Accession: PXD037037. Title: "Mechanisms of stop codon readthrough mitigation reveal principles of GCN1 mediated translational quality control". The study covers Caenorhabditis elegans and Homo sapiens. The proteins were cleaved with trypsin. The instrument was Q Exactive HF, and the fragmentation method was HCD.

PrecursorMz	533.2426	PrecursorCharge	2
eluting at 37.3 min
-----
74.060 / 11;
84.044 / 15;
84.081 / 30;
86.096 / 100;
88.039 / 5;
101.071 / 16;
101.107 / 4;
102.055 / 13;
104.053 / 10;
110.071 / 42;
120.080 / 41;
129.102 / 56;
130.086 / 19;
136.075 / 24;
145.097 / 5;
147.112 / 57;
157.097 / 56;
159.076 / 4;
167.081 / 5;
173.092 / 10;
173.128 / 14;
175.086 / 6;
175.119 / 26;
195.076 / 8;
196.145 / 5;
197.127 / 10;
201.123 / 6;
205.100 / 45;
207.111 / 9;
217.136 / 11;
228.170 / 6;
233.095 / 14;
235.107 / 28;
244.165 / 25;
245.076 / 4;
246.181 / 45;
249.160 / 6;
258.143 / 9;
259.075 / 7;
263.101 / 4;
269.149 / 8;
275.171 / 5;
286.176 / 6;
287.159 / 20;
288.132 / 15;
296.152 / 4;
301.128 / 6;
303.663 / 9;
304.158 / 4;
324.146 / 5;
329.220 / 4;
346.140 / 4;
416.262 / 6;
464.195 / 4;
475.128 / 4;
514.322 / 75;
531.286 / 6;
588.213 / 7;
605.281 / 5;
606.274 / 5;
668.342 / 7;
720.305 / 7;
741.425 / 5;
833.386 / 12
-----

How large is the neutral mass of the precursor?
Evaluating 2 × (m/z − 1.00728) gives 1064.471 Da.

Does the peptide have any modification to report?
No.

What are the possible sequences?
{"TMLDEDDVK": 0.99}

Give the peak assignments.
a1: 74.060
Imm-E-H2O: 84.044
Imm-K-NH3: 84.081
Imm-L/I: 86.096
Imm-D: 88.039
Imm-K: 101.107
Imm-E: 102.055
Imm-M: 104.053
y1-H2O: 129.102
y1-NH3: 130.086
y1: 147.112
a2: 205.100
y2-H2O: 228.170
b2: 233.095
y2: 246.181
int(DEDD): 475.128
y5: 605.281
y6: 720.305
y7: 833.386
Likely also present: TALIHDGLAR/2 at m/z 533.80, with b2 173.092, y1 175.119, b3 286.176, y4 416.262, y5 531.286, y6 668.342